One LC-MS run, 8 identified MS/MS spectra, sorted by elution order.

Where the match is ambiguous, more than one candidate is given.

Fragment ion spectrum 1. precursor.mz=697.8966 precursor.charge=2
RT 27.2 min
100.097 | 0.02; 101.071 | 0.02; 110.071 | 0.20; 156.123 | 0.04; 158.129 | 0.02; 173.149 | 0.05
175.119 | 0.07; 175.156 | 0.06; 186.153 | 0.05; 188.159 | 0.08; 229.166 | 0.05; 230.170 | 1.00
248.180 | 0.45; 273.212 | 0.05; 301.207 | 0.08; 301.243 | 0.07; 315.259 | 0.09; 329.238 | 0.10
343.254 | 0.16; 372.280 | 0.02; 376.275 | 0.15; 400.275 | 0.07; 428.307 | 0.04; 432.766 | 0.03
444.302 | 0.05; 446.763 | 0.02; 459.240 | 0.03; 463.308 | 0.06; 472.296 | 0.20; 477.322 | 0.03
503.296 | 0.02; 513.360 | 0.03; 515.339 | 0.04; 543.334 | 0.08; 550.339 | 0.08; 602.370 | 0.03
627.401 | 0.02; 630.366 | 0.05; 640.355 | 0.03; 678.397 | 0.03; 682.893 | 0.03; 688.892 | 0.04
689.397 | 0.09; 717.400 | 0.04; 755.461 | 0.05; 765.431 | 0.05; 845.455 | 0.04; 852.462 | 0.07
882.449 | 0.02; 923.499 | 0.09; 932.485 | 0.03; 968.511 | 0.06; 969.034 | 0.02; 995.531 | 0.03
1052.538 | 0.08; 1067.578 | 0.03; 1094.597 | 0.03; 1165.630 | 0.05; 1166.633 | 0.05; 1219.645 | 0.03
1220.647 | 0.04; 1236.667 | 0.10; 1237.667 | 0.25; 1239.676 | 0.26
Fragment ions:
376.275  y1 +K(tmt)
463.308  y2 +S
550.339  y3 +S
678.397  y4 +Q
765.431  y5 +S
852.462  y6 +S
923.499  y7 +A
1052.538  y8 +E
343.254  b1 +(tmt)-L
472.296  b2 +E
543.334  b3 +A
630.366  b4 +S
717.400  b5 +S
845.455  b6 +Q
932.485  b7 +S
315.259  a1
444.302  a2
515.339  a3
602.370  a4
688.892  parent-H2O^2
101.071  immonium Q
230.170  cleaved tag
Peptide call: (tmt)-LEASSQSSK(tmt)
Chance of being right: 0.99

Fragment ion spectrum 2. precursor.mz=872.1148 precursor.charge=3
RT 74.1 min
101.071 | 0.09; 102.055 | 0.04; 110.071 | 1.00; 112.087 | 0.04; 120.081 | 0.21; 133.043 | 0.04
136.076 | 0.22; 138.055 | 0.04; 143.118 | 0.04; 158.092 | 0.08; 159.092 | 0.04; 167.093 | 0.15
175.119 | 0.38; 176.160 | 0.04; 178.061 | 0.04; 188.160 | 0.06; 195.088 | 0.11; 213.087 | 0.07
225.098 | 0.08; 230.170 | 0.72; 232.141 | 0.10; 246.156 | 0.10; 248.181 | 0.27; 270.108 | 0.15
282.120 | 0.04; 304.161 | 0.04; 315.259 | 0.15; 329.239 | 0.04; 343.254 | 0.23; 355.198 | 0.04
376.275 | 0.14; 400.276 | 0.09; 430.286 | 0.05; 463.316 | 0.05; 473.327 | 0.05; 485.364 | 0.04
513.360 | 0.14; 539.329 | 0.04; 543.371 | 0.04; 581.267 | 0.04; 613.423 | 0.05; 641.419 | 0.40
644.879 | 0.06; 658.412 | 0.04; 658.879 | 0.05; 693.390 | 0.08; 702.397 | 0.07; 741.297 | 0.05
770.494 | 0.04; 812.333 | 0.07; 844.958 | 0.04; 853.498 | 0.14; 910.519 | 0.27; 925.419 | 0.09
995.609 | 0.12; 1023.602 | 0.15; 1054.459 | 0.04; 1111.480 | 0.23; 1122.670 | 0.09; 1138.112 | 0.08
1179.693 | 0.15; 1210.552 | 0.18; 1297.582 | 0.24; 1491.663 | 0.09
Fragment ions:
175.119  y1 +R
581.267  y5
741.297  y6 +C(cam)
812.333  y7 +A
925.419  y8 +L
1054.459  y9 +E
1111.480  y10 +G
1210.552  y11 +V
1297.582  y12 +S
1491.663  y14 +GH
343.254  b1 +(tmt)-L
400.276  b2 +G
513.360  b3 +L
641.419  b4 +Q
853.498  b6 +PD
910.519  b7 +G
1023.602  b8 +I
1122.670  b9 +V
1179.693  b10 +G
658.879  b11^2 +H
702.397  b12^2 +S
844.958  b15^2 +VGE
158.092  y1-NH3
693.390  b12-H2O^2
315.259  a1
485.364  a3
613.423  a4
995.609  a8
167.093  GH-CO internal
195.088  GH internal
213.087  PD internal
225.098  HS internal
270.108  PDG internal
282.120  GHS internal
101.071  immonium Q
102.055  immonium E
110.071  immonium H
112.087  immonium R-NH3
133.043  immonium C(cam)
136.076  immonium Y
230.170  cleaved tag
Peptide call: (tmt)-LGLQPDGIVGHSVGELAC(cam)GYADR selected as M+1
Chance of being right: 0.99

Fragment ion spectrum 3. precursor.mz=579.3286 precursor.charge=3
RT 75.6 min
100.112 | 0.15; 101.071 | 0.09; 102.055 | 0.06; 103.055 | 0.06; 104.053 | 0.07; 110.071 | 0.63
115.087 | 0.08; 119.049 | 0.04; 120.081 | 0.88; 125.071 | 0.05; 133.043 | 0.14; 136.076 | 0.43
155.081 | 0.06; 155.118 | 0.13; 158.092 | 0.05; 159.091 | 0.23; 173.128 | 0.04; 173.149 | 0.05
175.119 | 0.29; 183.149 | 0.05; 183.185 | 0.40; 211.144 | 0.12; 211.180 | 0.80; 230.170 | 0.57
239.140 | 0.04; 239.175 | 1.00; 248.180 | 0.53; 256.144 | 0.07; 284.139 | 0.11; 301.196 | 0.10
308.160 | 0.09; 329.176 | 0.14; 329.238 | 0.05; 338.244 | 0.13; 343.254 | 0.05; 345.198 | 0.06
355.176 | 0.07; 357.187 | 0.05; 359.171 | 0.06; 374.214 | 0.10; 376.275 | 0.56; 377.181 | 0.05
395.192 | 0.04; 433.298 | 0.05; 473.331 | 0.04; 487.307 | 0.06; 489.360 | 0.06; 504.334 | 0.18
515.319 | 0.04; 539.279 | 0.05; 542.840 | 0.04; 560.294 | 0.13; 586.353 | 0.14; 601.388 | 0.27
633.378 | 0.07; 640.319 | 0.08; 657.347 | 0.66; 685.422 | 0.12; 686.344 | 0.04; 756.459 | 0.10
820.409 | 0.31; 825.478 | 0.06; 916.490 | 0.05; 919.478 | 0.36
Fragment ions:
376.275  y1 +K(tmt)
504.334  y2 +Q
601.388  y3 +P
301.196  y3^2
329.238  b1 +(tmt)-V
515.319  b2 +W
586.353  b3 +A
685.422  b4 +V
756.459  b5 +A
916.490  b6 +C(cam)
487.307  y2-NH3
101.071  immonium Q
120.081  immonium F
133.043  immonium C(cam)
159.091  immonium W
230.170  cleaved tag
Peptide call: (tmt)-VWAVAC(cam)FAPQK(tmt) selected as M+1
Chance of being right: 0.99

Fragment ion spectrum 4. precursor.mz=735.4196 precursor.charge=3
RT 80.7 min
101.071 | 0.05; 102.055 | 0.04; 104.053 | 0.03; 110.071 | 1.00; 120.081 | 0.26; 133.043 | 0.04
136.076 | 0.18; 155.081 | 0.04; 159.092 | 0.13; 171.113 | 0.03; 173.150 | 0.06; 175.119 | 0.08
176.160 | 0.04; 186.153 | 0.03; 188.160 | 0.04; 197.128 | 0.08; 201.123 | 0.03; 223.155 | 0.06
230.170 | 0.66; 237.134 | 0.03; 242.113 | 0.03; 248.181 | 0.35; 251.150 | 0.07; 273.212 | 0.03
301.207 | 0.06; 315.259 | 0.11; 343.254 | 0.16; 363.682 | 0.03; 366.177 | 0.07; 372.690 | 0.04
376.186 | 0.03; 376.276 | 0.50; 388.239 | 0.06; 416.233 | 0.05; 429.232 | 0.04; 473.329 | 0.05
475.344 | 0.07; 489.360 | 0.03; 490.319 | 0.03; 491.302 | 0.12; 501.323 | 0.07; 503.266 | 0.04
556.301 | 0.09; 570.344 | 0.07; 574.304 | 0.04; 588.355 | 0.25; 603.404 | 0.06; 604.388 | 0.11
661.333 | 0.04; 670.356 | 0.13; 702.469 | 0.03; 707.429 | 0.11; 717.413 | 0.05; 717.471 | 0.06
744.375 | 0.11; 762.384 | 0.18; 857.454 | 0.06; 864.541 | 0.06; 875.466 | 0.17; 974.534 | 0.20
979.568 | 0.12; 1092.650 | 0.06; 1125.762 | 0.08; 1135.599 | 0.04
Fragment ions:
376.276  y1 +K(tmt)
491.302  y2 +D
604.388  y3 +I
717.471  y4 +L
864.541  y5 +F
979.568  y6 +D
1092.650  y7 +L
301.207  b1 +(tmt)-A
416.233  b2 +D
503.266  b3 +S
574.304  b4 +A
661.333  b5 +S
762.384  b6 +T
875.466  b7 +I
974.534  b8 +V
556.301  b9^2 +H
670.356  b11^2 +LD
744.375  b6-H2O
857.454  b7-H2O
273.212  a1
388.239  a2
223.155  HL-CO internal
237.134  VH internal
251.150  HL internal
366.177  HLD internal
376.186  LDF internal
110.071  immonium H
120.081  immonium F
230.170  cleaved tag
Peptide call: (tmt)-ADSASTIVHLDFLIDK(tmt) selected as M+1
Chance of being right: 0.99

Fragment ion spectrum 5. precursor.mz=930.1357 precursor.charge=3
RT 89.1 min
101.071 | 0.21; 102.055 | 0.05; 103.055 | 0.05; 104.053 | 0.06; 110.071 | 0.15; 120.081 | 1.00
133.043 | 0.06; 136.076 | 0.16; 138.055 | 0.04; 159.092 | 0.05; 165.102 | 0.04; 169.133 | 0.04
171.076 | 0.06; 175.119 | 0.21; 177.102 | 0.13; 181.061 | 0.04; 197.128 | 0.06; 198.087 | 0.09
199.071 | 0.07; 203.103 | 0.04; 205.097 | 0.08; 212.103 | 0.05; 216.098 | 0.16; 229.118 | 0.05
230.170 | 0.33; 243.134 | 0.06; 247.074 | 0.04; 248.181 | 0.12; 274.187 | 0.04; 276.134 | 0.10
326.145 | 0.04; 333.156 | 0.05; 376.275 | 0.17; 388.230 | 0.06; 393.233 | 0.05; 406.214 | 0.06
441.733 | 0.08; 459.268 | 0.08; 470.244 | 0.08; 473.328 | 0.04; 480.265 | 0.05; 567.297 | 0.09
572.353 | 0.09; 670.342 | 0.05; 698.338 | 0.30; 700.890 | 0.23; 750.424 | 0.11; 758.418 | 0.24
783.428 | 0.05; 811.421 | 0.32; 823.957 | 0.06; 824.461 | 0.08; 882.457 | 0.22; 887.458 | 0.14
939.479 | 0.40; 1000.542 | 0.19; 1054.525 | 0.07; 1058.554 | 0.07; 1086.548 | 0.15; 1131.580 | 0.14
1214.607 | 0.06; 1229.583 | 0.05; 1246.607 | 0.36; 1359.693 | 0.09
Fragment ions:
175.119  y1 +R
274.187  y2 +V
388.230  y3 +N
459.268  y4 +A
572.353  y5 +L
758.418  y7 +GE
887.458  y8 +E
1000.542  y9 +L
1131.580  y10 +M
1246.607  y11 +N(deam)
1359.693  y12 +I
393.233  b1 +(tmt)-Y
480.265  b2 +S
567.297  b3 +S
698.338  b4 +M
811.421  b5 +L
882.457  b6 +A
939.479  b7 +G
1086.548  b8 +F
1214.607  b9 +Q
1229.583  y11-NH3
670.342  a4
783.428  a5
1058.554  a8
177.102  GF-CO internal
198.087  QS-H2O internal
205.097  GF internal
216.098  QS internal
229.118  IN(deam) internal
243.134  LE internal
247.074  N(deam)M internal
276.134  FQ internal
333.156  GFQ internal
101.071  immonium Q
102.055  immonium E
104.053  immonium M
120.081  immonium F
136.076  immonium Y
230.170  cleaved tag
Peptide call: (tmt)-YSSMLAGFQSQIN(deam)MLEGELANVR
Chance of being right: 0.90

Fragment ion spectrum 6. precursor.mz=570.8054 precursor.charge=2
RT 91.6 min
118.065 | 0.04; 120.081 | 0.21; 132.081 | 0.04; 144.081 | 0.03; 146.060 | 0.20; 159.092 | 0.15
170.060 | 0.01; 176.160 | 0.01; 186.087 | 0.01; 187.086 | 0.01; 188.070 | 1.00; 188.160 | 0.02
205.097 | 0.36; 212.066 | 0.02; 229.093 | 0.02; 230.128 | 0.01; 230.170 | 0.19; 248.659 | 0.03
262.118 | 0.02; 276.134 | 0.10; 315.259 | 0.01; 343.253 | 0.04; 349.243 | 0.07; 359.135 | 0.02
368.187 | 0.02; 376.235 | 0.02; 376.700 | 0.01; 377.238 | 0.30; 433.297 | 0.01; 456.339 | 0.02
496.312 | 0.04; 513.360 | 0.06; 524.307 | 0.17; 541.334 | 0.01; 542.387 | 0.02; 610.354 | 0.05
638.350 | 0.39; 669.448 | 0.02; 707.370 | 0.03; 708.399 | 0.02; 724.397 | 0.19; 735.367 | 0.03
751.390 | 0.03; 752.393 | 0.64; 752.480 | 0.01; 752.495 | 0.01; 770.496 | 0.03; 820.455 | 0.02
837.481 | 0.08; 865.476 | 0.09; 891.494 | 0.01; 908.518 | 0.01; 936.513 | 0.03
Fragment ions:
205.097  y1 +W
276.134  y2 +A
377.238  b1 +(tmt)-F
524.307  b2 +F
638.350  b3 +N
752.393  b4 +N
865.476  b5 +L
936.513  b6 +A
187.086  y1-H2O
735.367  b4-NH3
349.243  a1
496.312  a2
610.354  a3
724.397  a4
837.481  a5
908.518  a6
229.093  NN internal
262.118  FN internal
120.081  immonium F
159.092  immonium W
230.170  cleaved tag
Peptide call: (tmt)-FFNNLAW
Chance of being right: 0.99

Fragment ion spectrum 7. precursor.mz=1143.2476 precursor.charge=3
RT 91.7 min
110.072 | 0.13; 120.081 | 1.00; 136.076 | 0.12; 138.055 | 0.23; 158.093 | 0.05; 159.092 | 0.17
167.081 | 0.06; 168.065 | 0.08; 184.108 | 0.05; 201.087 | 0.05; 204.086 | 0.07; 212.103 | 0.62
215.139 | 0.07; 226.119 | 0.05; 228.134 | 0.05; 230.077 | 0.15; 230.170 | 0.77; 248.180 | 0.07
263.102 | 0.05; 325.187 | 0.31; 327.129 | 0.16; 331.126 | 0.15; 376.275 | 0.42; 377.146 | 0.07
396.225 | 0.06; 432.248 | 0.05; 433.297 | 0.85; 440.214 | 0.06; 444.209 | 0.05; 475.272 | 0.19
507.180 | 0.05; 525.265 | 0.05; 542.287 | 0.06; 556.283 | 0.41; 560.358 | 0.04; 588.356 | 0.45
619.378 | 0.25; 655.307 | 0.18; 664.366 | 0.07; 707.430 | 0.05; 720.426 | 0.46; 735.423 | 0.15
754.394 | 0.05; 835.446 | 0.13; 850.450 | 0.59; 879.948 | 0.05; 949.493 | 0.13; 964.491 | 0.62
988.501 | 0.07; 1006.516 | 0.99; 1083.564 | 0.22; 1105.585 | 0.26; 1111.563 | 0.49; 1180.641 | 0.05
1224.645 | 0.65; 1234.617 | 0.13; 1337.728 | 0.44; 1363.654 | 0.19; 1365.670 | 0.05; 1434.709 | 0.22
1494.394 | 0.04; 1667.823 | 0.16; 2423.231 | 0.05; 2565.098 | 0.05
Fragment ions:
376.275  y1 +K(tmt)
433.297  y2 +G
619.378  y3 +W
720.426  y4 +T
835.446  y5 +D
949.493  y6 +N
1006.516  y7 +G
1105.585  y8 +V
1234.617  y9 +E
1363.654  y10 +E
1434.709  y11 +A
879.948  y14^2 +PNL
475.272  b3 +(tmt)-SGT
588.356  b4 +I
735.423  b5 +F
850.450  b6 +D
964.491  b7 +N
1111.563  b8 +F
1224.645  b9 +L
1337.728  b10 +I
988.501  y7-H2O
560.358  a4
707.430  a5
1083.564  a8
184.108  PN-CO internal
201.087  AE internal
212.103  PN internal
215.139  TI internal
228.134  NL internal
230.077  DN internal
263.102  FD internal
325.187  PNL internal
327.129  NDP internal
331.126  TND internal
377.146  FDN internal
396.225  PNLA internal
440.214  DPNL internal
444.209  ITND internal
525.265  PNLAE internal
120.081  immonium F
159.092  immonium W
230.170  cleaved tag
Peptide call: (tmt)-SGTIFDNFLITNDPNLAEEVGNDTWGK(tmt) selected as M+2
Chance of being right: 0.98

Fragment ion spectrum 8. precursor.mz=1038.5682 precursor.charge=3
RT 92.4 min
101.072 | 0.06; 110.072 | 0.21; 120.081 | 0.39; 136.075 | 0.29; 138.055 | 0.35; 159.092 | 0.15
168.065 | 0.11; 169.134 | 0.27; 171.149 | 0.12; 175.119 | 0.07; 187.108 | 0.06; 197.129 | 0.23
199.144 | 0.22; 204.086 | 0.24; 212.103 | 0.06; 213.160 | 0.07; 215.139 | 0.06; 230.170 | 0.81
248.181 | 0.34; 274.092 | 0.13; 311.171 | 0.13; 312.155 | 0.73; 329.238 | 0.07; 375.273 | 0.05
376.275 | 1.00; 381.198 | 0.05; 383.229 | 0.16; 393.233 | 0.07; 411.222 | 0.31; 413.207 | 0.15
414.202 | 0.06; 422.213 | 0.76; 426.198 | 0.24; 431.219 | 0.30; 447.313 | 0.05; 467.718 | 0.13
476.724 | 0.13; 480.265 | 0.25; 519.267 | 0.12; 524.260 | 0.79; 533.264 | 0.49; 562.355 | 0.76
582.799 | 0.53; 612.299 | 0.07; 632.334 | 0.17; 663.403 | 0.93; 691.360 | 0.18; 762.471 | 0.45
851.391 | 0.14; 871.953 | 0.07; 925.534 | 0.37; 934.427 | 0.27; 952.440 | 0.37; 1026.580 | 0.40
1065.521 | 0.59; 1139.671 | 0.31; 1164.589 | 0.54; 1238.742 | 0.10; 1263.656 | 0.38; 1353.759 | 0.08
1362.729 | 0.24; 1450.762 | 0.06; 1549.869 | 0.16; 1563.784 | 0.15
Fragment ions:
376.275  y1 +K(tmt)
562.355  y2 +W
663.403  y3 +T
762.471  y4 +V
925.534  y5 +Y
1026.580  y6 +T
1139.671  y7 +L
1238.742  y8 +V
1353.759  y9 +D
1549.869  y11 +PV
393.233  b1 +(tmt)-Y
480.265  b2 +S
691.360  b4 +PN
851.391  b5 +C(cam)
952.440  b6 +T
1065.521  b7 +I
1164.589  b8 +V
1263.656  b9 +V
1362.729  b10 +V
934.427  b6-H2O
169.134  PV-CO internal
171.149  VV-CO internal
187.108  VS internal
197.129  PV internal
199.144  VV internal
212.103  PN internal
213.160  IV internal
215.139  TI internal
311.171  NPV internal
312.155  PVD internal
411.222  PVDV internal
426.198  NPVD internal
136.075  immonium Y
159.092  immonium W
230.170  cleaved tag
Peptide call: (tmt)-YSPNC(cam)TIVVVSNPVDVLTYVTWK(tmt) selected as M+1
Chance of being right: 0.98

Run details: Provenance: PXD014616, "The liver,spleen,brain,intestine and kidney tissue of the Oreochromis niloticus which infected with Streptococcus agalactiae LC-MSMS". Sample: Oreochromis niloticus niloticus. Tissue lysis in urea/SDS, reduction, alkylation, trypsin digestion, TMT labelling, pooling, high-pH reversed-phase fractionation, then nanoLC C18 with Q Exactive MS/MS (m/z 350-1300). Recorded for this sample: fraction: 10. Proteolysis: trypsin. These are HCD spectra acquired on Q Exactive.